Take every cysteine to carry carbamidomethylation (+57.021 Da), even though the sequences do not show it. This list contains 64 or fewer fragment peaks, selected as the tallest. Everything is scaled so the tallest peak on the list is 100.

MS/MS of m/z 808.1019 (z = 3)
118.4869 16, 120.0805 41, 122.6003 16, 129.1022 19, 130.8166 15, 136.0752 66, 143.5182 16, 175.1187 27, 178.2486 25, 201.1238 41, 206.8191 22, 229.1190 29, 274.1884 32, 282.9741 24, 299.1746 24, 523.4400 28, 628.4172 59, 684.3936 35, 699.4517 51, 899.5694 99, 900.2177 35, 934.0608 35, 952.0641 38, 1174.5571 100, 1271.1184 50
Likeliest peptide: VPSYSPETIAEYSVSIALQLVR (high, 90%)
Mods: none | Chemical formula: C110H176N26O35 | Cleavages seen: 6 of 21 | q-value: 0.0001 | Precursor neutral mass: 2421.284 Da
What each peak is: Y immonium 136.0752, y1 175.1187, internal SI 201.1238, y2 274.1884, y5 628.4172, y6 699.4517, y8 899.5694, b11 1174.5571

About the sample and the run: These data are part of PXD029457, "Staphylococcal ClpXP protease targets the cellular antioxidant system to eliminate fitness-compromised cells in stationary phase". The biological material was derived from Staphylococcus aureus. Enzyme used for proteolysis: trypsin. Spectra were acquired on Orbitrap Fusion Lumos.